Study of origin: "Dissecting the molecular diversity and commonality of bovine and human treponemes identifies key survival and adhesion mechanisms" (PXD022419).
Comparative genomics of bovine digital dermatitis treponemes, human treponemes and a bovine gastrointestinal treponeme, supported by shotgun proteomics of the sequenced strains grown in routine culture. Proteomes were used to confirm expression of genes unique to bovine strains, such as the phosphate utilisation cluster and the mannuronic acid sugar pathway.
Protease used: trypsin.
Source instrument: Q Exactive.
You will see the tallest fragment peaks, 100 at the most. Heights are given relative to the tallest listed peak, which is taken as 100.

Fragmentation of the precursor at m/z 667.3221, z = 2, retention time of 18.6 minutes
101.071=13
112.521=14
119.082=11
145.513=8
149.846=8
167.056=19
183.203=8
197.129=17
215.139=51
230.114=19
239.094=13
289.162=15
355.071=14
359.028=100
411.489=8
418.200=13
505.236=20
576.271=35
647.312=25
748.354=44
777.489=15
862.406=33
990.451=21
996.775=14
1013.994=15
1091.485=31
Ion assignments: 101.071 (immonium Q); 215.139 (a2+); 230.114 (internal TQ); 289.162 (y2+); 418.200 (y3+); 505.236 (y4+); 576.271 (y5+); 647.312 (y6+); 748.354 (y7+); 862.406 (y8+); 990.451 (y9+)
First choice: EITQNTAASENR (prob. 0.99)
Chemical formula: C52H88N18O23 | Calculated mass: 1332.6270 Da | Share of listed intensity explained: 49% | Backbone bonds with an ion: 8 of 11 | Residues the ladder does not order: E1-T3, N11-R12